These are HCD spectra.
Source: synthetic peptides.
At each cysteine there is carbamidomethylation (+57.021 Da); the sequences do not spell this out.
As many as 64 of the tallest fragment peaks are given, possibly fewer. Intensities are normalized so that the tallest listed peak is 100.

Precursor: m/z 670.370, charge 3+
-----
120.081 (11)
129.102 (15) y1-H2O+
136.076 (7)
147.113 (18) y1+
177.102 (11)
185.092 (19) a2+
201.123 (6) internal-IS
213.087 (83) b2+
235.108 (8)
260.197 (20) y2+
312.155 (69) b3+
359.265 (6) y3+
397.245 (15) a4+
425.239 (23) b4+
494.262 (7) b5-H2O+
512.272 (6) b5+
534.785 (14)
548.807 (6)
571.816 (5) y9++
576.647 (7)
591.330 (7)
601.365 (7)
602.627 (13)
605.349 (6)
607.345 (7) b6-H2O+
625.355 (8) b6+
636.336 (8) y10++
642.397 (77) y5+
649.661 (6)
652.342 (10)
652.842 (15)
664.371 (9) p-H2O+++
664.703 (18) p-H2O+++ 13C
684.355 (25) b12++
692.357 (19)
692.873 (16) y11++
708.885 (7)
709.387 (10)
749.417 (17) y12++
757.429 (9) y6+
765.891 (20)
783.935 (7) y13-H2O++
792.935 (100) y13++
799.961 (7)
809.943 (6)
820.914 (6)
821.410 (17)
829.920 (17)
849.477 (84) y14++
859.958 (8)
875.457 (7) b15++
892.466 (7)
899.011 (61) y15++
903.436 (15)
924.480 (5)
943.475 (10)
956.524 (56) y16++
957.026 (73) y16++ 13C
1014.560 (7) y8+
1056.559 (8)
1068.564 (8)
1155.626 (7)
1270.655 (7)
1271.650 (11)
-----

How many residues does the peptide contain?
17 amino acid residues.

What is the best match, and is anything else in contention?
PDVISLLEQEKDPWVIK, almost certain

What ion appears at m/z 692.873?
The ion at m/z 692.873 is y11++, corresponding to the last 11 residues (LEQEKDPWVIK), charge 2+.